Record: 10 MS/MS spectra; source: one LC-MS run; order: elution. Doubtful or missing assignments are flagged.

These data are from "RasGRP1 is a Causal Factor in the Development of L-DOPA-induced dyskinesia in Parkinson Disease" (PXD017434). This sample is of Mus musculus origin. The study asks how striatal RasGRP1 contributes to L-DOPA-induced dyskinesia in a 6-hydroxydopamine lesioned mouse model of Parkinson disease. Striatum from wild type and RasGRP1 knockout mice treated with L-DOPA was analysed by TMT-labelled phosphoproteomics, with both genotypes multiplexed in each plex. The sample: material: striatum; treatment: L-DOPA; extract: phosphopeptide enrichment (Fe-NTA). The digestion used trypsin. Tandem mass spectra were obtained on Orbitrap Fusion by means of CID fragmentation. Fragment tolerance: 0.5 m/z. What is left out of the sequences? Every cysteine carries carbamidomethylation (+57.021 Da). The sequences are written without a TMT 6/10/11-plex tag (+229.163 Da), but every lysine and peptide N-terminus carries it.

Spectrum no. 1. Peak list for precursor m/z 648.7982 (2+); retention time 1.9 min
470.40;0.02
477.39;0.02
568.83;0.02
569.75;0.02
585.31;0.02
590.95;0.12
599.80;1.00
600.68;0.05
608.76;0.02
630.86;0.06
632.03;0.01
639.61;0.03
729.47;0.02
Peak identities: 585.31 is b(5)-H3PO4, 729.47 is b(7)-H3PO4, 599.80 is precursor-H3PO4++
Rank 1: AASGS[+79.9663]GSTHGR
Est. probability: 20%
Not ruled out: AASGSGS[+79.9663]THGR - 20%; AAS[+79.9663]GSGSTHGR - 15%
Too few site-determining ions to place the modification firmly.

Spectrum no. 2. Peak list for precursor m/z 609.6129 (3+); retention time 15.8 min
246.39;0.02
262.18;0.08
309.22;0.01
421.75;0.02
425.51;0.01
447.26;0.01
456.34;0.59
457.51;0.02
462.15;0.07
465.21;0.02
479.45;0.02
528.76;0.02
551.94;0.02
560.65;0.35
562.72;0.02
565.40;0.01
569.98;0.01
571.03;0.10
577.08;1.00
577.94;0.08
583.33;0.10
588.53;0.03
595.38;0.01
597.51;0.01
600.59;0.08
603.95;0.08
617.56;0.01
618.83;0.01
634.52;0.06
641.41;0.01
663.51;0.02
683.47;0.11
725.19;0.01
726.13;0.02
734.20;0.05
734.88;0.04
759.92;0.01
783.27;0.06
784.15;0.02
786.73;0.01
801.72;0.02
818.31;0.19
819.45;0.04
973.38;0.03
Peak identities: 262.18 is y(2) +SR, 462.15 is y(4) +AE, 818.31 is y(8), 683.47 is b(11)++, 783.27 is b(13)++ +AE, 734.20 is b(13)-H3PO4++, 456.34 is b(7)-H3PO4++ or y(12)+++, 603.95 is precursor-H2O+++, 819.45 is y(8) iso1
Rank 1: SGSRPQS[+79.9663]PSGDAESR
Est. probability: 95%
Not ruled out: none close
Formula: C66[13C]4H117N23[15N]O31P
Explained intensity: 36%
Taxon: Mus musculus

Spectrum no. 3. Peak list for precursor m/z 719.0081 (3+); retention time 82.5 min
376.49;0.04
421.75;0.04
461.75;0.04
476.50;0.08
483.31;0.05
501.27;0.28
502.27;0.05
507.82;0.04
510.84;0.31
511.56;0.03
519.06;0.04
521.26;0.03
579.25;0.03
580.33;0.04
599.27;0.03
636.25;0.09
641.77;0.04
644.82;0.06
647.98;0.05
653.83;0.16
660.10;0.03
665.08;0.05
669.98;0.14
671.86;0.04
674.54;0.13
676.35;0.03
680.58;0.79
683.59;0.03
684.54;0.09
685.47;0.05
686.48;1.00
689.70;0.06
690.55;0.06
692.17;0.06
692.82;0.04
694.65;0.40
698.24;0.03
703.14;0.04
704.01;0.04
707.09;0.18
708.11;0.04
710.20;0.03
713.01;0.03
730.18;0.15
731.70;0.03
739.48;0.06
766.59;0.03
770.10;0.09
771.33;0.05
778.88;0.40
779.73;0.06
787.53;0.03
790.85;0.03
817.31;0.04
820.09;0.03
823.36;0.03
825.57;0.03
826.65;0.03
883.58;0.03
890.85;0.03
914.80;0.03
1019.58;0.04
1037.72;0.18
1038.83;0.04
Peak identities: 739.48 is y(4), 883.58 is y(6) +GS, 1037.72 is y(8) +PG, 680.58 is y(10)++ +RS[+79.9663], 778.88 is y(12)++ +PV, 599.27 is b(3) +TST[+79.9663], 476.50 is b(6)++ +PVR, 770.10 is y(12)-H2O++, 501.27 is b(3)-H3PO4, 510.84 is b(7)-H3PO4++, 660.10 is b(11)-H3PO4++, 730.18 is y(12)-H3PO4++ or y(11)++, 686.48 is precursor-H3PO4+++, 502.27 is b(3)-H3PO4 iso1, 1038.83 is y(8) iso1
Rank 1: TST[+79.9663]PVRS[+79.9663]PGGSTMMK
Est. probability: 60%
Not ruled out: TS[+79.9663]TPVRS[+79.9663]PGGSTMMK - 20%; T[+79.9663]STPVRS[+79.9663]PGGSTMMK - 15%
Too few site-determining ions to place the modification firmly.
Taxon: Mus musculus

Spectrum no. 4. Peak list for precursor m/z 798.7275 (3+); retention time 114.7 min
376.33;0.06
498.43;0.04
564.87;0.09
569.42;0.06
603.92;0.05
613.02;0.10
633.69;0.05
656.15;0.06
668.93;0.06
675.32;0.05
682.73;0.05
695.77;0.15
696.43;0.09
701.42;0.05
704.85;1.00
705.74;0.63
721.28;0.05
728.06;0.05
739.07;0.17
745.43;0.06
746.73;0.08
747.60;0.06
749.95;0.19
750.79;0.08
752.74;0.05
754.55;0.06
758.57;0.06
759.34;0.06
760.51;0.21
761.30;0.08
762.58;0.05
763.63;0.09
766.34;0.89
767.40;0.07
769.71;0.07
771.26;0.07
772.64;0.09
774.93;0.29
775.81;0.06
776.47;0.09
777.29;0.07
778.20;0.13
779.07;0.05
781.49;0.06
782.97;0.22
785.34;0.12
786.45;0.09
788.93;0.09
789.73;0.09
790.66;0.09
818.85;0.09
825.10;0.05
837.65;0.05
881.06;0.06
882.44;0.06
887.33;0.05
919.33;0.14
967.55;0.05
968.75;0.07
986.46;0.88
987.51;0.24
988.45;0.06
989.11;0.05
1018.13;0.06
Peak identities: 376.33 is y(1) +K, 613.02 is y(9)++, 704.85 is y(11)++ +PS, 989.11 is y(17)++, 986.46 is b(8), 668.93 is b(12)-H3PO4++, 776.47 is y(5) or b(6), 766.34 is precursor-H3PO4+++, 987.51 is b(8) iso1
Rank 1: MGPSSSPIPSPS[+79.9663]PSPTDSK
Est. probability: 45%
Not ruled out: MGPSSSPIPSPSPS[+79.9663]PTDSK - 20%; MGPSSSPIPS[+79.9663]PSPSPTDSK - 15%; MGPSSSPIPSPSPSPTDS[+79.9663]K - 5%
Too few site-determining ions to place the modification firmly.
Taxon: Mus musculus

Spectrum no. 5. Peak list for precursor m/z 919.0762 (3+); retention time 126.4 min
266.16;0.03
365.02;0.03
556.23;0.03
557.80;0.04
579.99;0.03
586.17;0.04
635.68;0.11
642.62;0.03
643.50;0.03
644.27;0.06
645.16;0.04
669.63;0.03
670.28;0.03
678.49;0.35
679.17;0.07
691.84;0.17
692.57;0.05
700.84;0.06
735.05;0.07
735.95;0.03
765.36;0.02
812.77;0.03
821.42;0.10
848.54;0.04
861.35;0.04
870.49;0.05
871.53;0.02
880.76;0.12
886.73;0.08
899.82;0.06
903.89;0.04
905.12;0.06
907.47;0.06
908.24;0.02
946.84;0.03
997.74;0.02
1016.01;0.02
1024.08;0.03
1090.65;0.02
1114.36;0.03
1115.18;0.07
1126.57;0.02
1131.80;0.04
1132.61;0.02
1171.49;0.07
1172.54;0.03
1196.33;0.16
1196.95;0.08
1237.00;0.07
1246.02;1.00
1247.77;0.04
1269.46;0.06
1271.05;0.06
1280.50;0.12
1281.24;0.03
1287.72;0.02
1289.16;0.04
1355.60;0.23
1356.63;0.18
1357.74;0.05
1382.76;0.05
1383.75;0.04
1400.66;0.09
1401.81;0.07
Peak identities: 266.16 is y(2) +SC, 365.02 is y(3) +V, 1114.36 is y(10), 1171.49 is y(11) +G, 1355.60 is y(13) +PS, 678.49 is y(13)++, 735.05 is y(14)++ +L, 1287.72 is b(10), 1400.66 is b(11) +L, 1196.33 is b(21)++, 1246.02 is b(22)++ +V, 1289.16 is b(23)++ +S, 848.54 is y(17)-H3PO4++, 821.42 is b(14)++ or b(15)-H3PO4++, 1280.50 is b(23)-H2O++ or b(23)-NH3++, 1172.54 is y(11) iso1, 1356.63 is y(13) iso1, 1401.81 is b(11) iso1
Rank 1: TLSQSSES[+79.9663]GTLPSGPPGHTMEVSC
Est. probability: 40%
Not ruled out: TLSQS[+79.9663]SESGTLPSGPPGHTMEVSC - 20%; TLSQSS[+79.9663]ESGTLPSGPPGHTMEVSC - 15%; TLS[+79.9663]QSSESGTLPSGPPGHTMEVSC - 10%
Too few site-determining ions to place the modification firmly.
Taxon: Mus musculus

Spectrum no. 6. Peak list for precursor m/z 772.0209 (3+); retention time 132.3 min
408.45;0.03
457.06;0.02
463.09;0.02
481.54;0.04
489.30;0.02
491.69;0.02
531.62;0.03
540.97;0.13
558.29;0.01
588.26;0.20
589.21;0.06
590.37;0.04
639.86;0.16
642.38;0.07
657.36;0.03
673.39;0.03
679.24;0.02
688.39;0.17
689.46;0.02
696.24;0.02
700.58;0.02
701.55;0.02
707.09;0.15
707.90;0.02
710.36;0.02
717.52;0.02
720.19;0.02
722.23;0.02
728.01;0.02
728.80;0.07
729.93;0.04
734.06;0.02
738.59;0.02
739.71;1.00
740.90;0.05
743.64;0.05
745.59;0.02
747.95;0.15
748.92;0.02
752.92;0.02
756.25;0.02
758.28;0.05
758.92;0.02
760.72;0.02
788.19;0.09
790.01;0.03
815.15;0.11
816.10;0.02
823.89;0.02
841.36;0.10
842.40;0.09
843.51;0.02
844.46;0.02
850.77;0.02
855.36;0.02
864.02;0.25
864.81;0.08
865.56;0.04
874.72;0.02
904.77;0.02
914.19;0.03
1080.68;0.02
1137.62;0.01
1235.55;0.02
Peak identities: 588.26 is y(5), 841.36 is y(7) +PR, 788.19 is y(13)++, 540.97 is b(8)++, 864.02 is b(13)++, 642.38 is b(5)-H3PO4, 491.69 is b(8)-H3PO4++, 688.39 is b(11)-H3PO4++, 815.15 is b(13)-H3PO4++, 739.71 is precursor-H3PO4+++
Rank 1: SGQAS[+79.9663]PSRPES[+79.9663]PRPPFDL
Est. probability: 65%
Not ruled out: S[+79.9663]GQASPSRPES[+79.9663]PRPPFDL - 20%
Too few site-determining ions to place the modification firmly.

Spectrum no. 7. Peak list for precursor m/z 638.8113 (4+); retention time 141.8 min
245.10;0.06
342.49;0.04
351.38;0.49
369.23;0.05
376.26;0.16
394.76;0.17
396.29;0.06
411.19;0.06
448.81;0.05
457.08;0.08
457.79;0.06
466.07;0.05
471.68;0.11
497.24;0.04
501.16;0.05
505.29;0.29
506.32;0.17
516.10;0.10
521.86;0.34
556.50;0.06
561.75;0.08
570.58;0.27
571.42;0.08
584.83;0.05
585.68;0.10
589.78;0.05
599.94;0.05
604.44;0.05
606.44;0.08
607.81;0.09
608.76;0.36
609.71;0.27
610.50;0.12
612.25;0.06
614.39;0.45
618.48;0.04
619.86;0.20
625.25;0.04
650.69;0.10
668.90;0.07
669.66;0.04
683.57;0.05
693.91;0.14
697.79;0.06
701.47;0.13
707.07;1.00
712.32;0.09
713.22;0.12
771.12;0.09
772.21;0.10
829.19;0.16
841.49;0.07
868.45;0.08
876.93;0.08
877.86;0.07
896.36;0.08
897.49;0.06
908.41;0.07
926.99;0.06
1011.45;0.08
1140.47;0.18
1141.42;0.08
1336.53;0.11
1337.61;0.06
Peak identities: 376.26 is y(1) +K, 505.29 is y(2) +E, 604.44 is y(3) +V, 701.47 is y(4) +P, 351.38 is y(4)++, 394.76 is y(5)++ +S, 608.76 is y(9)++, 707.07 is y(11)++ +PV, 829.19 is y(13)++ +DE, 501.16 is b(3) +ASL, 896.36 is b(6) +S[+79.9663]PM, 1011.45 is b(7) +D, 1140.47 is b(8) +E, 1336.53 is b(10) +PV, 599.94 is y(9)-H2O++, 521.86 is b(8)-H3PO4++, 868.45 is a(6), 614.39 is precursor-H3PO4++++, 1141.42 is b(8) iso1, 1337.61 is b(10) iso1
Rank 1: ASLS[+79.9663]PMDEPVPDSESPVEK
Est. probability: 90%
Not ruled out: AS[+79.9663]LSPMDEPVPDSESPVEK - 5%
Too few site-determining ions to place the modification firmly.
Formula: C101[13C]8H177N22[15N]2O41PS
Explained intensity: 54%
Taxon: Mus musculus

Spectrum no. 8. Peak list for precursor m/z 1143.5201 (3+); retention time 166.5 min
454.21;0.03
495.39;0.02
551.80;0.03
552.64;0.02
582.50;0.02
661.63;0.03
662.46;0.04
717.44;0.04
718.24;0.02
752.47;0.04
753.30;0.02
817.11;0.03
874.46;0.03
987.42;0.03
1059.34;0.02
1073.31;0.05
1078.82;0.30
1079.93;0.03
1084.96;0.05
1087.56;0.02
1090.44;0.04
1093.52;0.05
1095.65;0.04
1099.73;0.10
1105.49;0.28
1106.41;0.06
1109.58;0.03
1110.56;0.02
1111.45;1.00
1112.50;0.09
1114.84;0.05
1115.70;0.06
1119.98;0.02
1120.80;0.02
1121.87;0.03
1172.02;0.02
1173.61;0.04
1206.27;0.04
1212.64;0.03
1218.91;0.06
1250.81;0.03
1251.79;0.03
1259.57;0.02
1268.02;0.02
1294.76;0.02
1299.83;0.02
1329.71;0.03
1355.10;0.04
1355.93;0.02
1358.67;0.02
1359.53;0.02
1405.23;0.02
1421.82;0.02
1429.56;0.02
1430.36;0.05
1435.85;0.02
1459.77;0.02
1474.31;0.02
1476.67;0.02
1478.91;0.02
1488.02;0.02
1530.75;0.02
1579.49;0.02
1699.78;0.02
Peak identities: 1299.83 is b(20)++, 1421.82 is b(22)++ +DE, 1358.67 is y(12)-H3PO4, 752.47 is b(12)-H3PO4++, 817.11 is b(13)-H3PO4++, 1121.87 is b(18)-H3PO4++, 1250.81 is b(20)-H3PO4++
Rank 1: AVQHLQTISNLS[+79.9663]ENQAS[+79.9663]EEEDELGELR
Est. probability: 40%
Not ruled out: AVQHLQT[+79.9663]ISNLSENQAS[+79.9663]EEEDELGELR - 35%; AVQHLQTIS[+79.9663]NLSENQAS[+79.9663]EEEDELGELR - 20%
Too few site-determining ions to place the modification firmly.
Taxon: Mus musculus

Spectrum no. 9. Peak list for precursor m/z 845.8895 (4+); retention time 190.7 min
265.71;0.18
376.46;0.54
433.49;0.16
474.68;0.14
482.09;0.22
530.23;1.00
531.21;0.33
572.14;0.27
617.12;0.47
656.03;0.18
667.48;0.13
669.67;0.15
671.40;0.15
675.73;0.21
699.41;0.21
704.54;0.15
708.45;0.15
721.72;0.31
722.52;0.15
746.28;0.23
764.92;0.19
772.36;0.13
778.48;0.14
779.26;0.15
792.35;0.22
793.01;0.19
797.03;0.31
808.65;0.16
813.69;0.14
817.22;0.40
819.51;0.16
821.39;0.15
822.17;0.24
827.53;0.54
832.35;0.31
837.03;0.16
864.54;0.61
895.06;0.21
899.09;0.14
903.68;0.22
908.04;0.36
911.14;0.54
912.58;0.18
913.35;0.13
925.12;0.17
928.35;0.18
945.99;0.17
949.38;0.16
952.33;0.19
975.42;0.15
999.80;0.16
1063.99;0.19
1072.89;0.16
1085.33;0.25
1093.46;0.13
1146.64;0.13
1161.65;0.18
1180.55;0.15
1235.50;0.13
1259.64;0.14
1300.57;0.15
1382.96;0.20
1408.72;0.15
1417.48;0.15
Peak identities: 376.46 is y(1) +K, 530.23 is y(3) +PG, 265.71 is y(3)++, 617.12 is y(4) +S, 482.09 is y(7)++ +PTF, 772.36 is y(12)++, 864.54 is y(14)++ +PS, 908.04 is y(15)++ +S, 1259.64 is b(9), 827.53 is b(13)++, 1382.96 is b(23)++, 778.48 is b(13)-H3PO4++, 433.49 is y(2) or y(6)++, 821.39 is precursor-H3PO4++++, 531.21 is y(3) iso1
Rank 1: GYSYFTGSS[+79.9663]PPLSPSTPSES[+79.9663]PTFSPGK
Est. probability: 25%
Not ruled out: GYSYFTGS[+79.9663]SPPLSPSTPSES[+79.9663]PTFSPGK - 10%; GYS[+79.9663]YFTGSSPPLSPSTPSES[+79.9663]PTFSPGK - 10%
Too few site-determining ions to place the modification firmly.

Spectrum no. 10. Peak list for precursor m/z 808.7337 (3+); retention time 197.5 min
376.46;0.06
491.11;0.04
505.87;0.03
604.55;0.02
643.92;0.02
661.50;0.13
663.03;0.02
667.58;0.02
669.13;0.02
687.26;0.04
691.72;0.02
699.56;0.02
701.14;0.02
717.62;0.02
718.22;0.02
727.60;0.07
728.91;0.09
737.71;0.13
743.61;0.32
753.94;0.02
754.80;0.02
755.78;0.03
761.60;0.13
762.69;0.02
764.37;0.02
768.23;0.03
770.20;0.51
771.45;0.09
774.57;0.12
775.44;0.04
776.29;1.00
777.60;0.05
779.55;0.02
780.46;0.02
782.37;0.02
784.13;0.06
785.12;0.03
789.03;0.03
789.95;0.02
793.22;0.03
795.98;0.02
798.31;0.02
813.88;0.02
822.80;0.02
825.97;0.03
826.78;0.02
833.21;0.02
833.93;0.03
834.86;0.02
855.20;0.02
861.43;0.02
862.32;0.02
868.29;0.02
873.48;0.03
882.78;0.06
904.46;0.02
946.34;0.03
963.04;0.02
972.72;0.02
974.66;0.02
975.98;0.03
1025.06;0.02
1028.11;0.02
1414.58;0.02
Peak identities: 376.46 is y(1) +K, 661.50 is y(4) +GLD, 774.57 is y(5) +L, 505.87 is y(7)++ +HV, 825.97 is b(12)++, 882.78 is b(13)++ +L, 975.98 is b(16)-H3PO4++, 776.29 is precursor-H3PO4+++, 775.44 is y(5) iso1
Rank 1: SLSTS[+79.9663]GES[+79.9663]LYHVLGLDK
Est. probability: 15%
Not ruled out: SLS[+79.9663]TS[+79.9663]GESLYHVLGLDK - 15%; SLS[+79.9663]TSGES[+79.9663]LYHVLGLDK - 10%; S[+79.9663]LS[+79.9663]TSGESLYHVLGLDK - 10%
Too few site-determining ions to place the modification firmly.